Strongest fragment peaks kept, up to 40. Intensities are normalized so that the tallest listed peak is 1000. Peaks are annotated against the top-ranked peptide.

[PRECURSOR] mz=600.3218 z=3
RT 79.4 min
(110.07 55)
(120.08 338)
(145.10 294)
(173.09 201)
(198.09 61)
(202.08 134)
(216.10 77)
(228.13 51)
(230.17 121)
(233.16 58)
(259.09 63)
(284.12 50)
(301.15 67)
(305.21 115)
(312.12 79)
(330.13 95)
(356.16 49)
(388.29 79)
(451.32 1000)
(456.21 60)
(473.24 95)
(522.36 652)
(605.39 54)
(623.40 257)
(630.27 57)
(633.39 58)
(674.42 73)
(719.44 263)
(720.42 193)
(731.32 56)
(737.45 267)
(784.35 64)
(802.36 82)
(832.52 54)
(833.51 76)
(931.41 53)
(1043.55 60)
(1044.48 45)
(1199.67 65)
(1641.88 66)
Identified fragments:
- y1+ +K[TMTpro], 451.32
- y2+ +A, 522.36
- y3+ +T, 623.40
- y4+ +N, 737.45
- b2+ +TA, 173.09
- b5+ +SNV, 473.24
- b7+ +EE, 731.32
- b8+ +A, 802.36
- y3-H2O+, 605.39
- y4-H2O+, 719.44
- y4-NH3+, 720.42
- y5-H2O+, 832.52
- y5-NH3+, 833.51
- b4-H2O+, 356.16
- b5-NH3+, 456.21
- b8-H2O+, 784.35
- b9-H2O+, 931.41
- a2+, 145.10
- int. NT-H2O, 198.09
- int. SN, 202.08
- int. NT, 216.10
- int. IN, 228.13
- int. EE, 259.09
- int. SNV, 301.15
- int. EEA-H2O, 312.12
- int. EEA, 330.13
- Imm-F, 120.08
- whole tag, 305.21
Match: TASNVEEAFINTAK[TMTpro] (99%)
Modifications: a TMTpro tag on K14
Monoisotopic mass: 1797.9433 Da
Backbone bonds with an ion: 8 of 13
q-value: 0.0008
Protein: Ras-related protein Rab-2A (Rab2a, P53994)
Position in protein: 152-165

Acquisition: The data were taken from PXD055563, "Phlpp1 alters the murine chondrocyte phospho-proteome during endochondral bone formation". This sample is of Mus musculus origin. Sample conditions: material: chondrocytes; extract: total protein (unenriched); fraction: 04. Enzyme: trypsin. Instrument used: Orbitrap Fusion Lumos.